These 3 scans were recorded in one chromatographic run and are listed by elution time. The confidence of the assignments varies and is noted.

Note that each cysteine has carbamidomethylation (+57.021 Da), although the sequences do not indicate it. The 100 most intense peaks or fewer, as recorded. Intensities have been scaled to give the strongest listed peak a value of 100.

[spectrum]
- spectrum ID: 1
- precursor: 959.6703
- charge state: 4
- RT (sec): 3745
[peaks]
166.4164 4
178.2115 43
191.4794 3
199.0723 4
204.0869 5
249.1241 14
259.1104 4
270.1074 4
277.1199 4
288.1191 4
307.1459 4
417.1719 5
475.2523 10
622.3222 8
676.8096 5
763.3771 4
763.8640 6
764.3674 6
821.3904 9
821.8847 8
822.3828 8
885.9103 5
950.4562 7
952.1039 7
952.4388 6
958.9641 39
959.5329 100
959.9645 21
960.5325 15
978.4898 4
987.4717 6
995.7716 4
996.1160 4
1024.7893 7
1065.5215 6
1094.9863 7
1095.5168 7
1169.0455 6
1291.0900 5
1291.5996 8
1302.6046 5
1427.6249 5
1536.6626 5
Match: EFASEAESMGSESGTFTN(+0.98)TKETSSHHSGVAEFPSSGK
Confidence in the match: 0.60
Competing matches: none
Peak identities:
  249.12 a2
  259.11 b2-H2O
  270.11 int. ASE-H2O
  277.12 b2
  288.12 int. ASE
  417.17 b4-H2O
  475.25 y5
  622.32 y6
  952.10 y28+++
  952.44 y28+++ isotope
  978.49 y10
  995.77 y29+++
  1024.79 y30+++
  1065.52 y11
  1291.09 y25++
  1291.60 y25++ isotope
  1427.62 y28++
  1536.66 y30++

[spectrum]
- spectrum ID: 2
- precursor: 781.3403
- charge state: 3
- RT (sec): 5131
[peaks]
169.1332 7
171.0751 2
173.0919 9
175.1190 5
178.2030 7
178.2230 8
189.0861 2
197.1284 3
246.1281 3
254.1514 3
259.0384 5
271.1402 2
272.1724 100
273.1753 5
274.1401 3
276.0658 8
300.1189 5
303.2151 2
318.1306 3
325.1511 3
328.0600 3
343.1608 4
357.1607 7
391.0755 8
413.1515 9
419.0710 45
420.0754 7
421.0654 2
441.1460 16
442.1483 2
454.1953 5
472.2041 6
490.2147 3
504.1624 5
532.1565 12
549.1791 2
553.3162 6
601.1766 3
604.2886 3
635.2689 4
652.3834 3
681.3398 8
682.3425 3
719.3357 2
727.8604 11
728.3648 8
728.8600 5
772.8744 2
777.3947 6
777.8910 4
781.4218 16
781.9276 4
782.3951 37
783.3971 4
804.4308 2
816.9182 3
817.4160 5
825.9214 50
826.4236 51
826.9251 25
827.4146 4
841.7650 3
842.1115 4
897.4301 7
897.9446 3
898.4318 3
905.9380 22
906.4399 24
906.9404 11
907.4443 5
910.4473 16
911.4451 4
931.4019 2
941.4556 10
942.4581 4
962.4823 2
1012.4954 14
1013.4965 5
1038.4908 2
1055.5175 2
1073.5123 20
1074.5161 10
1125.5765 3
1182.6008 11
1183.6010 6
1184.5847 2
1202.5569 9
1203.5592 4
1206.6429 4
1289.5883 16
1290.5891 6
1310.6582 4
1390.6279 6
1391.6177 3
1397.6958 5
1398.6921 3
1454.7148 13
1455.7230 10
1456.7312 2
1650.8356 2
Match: unknown

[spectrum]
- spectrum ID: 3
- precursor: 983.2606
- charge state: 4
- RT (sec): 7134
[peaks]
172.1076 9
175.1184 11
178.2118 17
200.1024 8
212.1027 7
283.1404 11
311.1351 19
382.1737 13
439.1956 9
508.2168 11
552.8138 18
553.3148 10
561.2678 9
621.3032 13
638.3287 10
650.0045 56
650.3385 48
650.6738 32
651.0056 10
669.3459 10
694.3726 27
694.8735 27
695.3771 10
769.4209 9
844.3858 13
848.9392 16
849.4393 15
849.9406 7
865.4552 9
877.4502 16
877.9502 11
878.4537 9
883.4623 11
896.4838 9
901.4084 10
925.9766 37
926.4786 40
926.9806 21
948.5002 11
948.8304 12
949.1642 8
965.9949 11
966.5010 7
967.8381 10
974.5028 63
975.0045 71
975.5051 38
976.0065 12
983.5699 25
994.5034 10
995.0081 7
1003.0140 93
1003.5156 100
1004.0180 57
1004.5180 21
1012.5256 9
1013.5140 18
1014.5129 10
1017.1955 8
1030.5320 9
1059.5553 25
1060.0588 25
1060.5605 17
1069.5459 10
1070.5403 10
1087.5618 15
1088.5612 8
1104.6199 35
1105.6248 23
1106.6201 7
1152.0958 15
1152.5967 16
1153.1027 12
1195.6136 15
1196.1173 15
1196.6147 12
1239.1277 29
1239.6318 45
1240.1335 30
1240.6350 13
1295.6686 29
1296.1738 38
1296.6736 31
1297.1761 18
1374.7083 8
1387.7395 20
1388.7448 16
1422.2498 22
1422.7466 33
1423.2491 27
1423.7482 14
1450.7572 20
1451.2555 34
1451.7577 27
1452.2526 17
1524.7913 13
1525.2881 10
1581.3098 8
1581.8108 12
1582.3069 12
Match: QAGAAGSLLNFGPGVLSSGQLGPPGPPN(+0.98)APDHAALHPFRR
Confidence in the match: 0.98
Competing matches: none
Calculated mass: 3929.0085 Da
Bonds covered: 18 of 39
Protein's organism: Macaca mulatta
Peak identities:
  172.11 a2
  175.12 y1
  200.10 b2
  212.10 int. GPG
  311.14 b4-NH3
  382.17 b5-NH3
  439.20 b6-NH3
  552.81 y9++
  553.31 y9++ isotope
  561.27 int. PPGPPN(+0.98)
  638.33 b8-H2O
  650.00 y18+++
  650.34 y18+++ isotope
  650.67 y18+++ 2nd isotope
  651.01 y18+++ 3rd isotope
  694.37 y12++
  694.87 y12++ isotope
  695.38 y12++ 2nd isotope
  769.42 b9
  848.94 y15++
  849.44 y15++ isotope
  849.94 y15++ 2nd isotope
  865.46 b10-H2O
  877.45 y16++
  877.95 y16++ isotope
  878.45 y16++ 2nd isotope
  883.46 b10
  925.98 y17++
  926.48 y17++ isotope
  926.98 y17++ 2nd isotope
  948.50 y28+++
  948.83 y28+++ isotope
  949.16 y28+++ 2nd isotope
  965.99 y18-NH3++
  966.50 y18-NH3++ isotope
  974.50 y18++
  975.00 y18++ isotope
  975.51 y18++ 2nd isotope
  976.01 y18++ 3rd isotope
  994.50 y19-NH3++
  995.01 y19-NH3++ isotope
  1003.01 y19++
  1003.52 y19++ isotope
  1004.02 y19++ 2nd isotope
  1004.52 y19++ 3rd isotope
  1012.53 b11-H2O
  1013.51 b11-NH3
  1014.51 b11-NH3 isotope
  1030.53 b11
  1059.56 y20++
  1060.06 y20++ isotope
  1060.56 y20++ 2nd isotope
  1069.55 b12-H2O
  1070.54 b12-H2O isotope
  1087.56 b12
  1088.56 b12 isotope
  1104.62 y9
  1105.62 y9 isotope
  1106.62 y9 2nd isotope
  1152.10 y22++
  1152.60 y22++ isotope
  1153.10 y22++ 2nd isotope
  1195.61 y23++
  1196.12 y23++ isotope
  1196.61 y23++ 2nd isotope
  1239.13 y24++
  1239.63 y24++ isotope
  1240.13 y24++ 2nd isotope
  1240.64 y24++ 3rd isotope
  1295.67 y25++
  1296.17 y25++ isotope
  1296.67 y25++ 2nd isotope
  1297.18 y25++ 3rd isotope
  1387.74 y12
  1388.74 y12 isotope
  1422.25 y28++
  1422.75 y28++ isotope
  1423.25 y28++ 2nd isotope
  1423.75 y28++ 3rd isotope
  1450.76 y29++
  1451.26 y29++ isotope
  1451.76 y29++ 2nd isotope
  1452.25 y29++ 3rd isotope
  1581.31 y31++
  1581.81 y31++ isotope
  1582.31 y31++ 2nd isotope

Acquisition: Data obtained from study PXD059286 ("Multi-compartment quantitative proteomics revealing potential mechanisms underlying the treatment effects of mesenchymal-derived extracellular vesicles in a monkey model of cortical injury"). The sample derives from Macaca mulatta. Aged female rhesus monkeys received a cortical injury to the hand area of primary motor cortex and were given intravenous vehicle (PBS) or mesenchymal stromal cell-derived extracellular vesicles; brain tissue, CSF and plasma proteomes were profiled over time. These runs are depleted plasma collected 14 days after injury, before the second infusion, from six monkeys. Experimental condition: material: depleted plasma; health: cortical injury of primary motor cortex; time: 14 days after injury (before second infusion). Proteins were subjected to digestion with trypsin. MS2 spectra: HCD, acquired on Orbitrap Fusion Lumos.